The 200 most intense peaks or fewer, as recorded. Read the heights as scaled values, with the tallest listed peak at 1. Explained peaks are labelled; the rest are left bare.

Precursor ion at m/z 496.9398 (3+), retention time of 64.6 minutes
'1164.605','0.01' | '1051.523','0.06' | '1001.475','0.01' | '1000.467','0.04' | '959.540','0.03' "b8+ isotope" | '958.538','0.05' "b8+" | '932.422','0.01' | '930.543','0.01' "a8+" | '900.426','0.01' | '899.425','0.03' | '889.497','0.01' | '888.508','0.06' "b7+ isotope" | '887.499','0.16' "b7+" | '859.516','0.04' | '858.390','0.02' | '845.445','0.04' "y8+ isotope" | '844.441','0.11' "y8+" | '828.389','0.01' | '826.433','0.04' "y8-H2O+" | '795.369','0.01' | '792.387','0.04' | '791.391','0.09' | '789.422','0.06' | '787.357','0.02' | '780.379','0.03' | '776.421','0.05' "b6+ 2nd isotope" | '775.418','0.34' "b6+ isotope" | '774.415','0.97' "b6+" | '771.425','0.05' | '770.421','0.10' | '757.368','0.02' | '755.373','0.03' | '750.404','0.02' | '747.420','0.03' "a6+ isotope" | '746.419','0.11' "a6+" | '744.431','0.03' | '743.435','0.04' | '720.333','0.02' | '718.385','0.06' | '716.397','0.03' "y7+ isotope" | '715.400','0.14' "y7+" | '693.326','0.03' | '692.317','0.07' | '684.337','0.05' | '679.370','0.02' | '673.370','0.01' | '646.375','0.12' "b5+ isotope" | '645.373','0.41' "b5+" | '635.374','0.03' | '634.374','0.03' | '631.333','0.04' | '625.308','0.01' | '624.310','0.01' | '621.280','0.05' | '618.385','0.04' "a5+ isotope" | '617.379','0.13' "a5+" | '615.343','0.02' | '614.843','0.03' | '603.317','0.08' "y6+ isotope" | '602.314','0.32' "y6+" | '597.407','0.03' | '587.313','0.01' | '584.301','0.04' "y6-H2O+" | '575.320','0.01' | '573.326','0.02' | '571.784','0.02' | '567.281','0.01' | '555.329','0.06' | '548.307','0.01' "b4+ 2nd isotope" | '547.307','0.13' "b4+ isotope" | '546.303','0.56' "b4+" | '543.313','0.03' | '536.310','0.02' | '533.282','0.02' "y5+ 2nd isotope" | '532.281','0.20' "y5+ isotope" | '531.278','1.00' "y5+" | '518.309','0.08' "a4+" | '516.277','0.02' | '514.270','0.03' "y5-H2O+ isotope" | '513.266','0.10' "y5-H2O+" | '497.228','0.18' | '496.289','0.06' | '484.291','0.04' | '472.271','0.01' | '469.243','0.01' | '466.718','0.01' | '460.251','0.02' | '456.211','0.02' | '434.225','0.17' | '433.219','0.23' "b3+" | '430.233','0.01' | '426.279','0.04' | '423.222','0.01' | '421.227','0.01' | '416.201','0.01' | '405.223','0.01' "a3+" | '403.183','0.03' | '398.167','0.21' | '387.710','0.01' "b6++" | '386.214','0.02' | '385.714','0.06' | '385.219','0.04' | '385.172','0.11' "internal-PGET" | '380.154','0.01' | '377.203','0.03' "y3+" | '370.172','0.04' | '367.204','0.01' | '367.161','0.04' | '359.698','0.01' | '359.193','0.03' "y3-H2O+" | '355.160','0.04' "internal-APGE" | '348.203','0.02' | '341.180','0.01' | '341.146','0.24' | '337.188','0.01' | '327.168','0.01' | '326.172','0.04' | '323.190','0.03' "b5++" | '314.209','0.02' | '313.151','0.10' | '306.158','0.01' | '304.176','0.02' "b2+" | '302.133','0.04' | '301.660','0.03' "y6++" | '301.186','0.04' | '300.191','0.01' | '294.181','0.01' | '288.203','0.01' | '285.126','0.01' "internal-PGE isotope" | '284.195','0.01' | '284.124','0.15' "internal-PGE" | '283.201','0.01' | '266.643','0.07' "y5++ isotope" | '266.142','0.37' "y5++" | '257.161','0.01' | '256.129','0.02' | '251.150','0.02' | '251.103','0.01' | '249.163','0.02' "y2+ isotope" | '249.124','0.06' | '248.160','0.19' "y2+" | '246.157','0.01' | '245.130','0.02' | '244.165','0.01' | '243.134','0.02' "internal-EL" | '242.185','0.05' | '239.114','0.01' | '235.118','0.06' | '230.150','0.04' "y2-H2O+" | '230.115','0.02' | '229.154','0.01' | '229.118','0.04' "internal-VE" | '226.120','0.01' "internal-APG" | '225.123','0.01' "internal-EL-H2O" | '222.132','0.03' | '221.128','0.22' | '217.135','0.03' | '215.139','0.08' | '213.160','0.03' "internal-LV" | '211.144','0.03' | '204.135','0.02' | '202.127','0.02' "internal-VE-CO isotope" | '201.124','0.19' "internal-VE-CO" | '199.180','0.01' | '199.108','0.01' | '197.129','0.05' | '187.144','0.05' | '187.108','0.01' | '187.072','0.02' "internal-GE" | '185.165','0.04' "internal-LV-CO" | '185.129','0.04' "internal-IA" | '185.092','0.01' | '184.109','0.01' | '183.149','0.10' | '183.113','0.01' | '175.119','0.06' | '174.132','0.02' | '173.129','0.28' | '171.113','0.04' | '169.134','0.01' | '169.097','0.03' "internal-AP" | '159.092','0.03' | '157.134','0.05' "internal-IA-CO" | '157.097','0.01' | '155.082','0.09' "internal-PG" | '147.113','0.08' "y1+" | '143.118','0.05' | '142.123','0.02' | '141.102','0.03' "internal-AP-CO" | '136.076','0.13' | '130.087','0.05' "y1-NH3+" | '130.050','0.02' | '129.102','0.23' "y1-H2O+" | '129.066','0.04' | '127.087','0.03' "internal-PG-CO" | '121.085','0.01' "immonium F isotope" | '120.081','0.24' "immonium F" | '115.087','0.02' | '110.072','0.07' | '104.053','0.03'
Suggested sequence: RFELVEIAPGETK [firm, 99%]
Molecular formula: C67H109N17O21
Precursor mass error: -0.6 ppm
Matched intensity: 62%
Cleavages seen: 10 of 12
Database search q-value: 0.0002
Likely interfering peptide: ITVDRDEAAAAVPHIFEK/4 at m/z 496.26, with b2+ at 215.139 | b3+ at 314.209 | y3+ at 423.222 | y4+ at 536.310 | y5+ at 673.370 | y6+ at 770.421

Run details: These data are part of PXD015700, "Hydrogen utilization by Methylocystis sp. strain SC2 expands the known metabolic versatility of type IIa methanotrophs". The sample analysed here came from Methylocystis hydrogenophila. Enzyme: trypsin. The measurements were made on Q Exactive.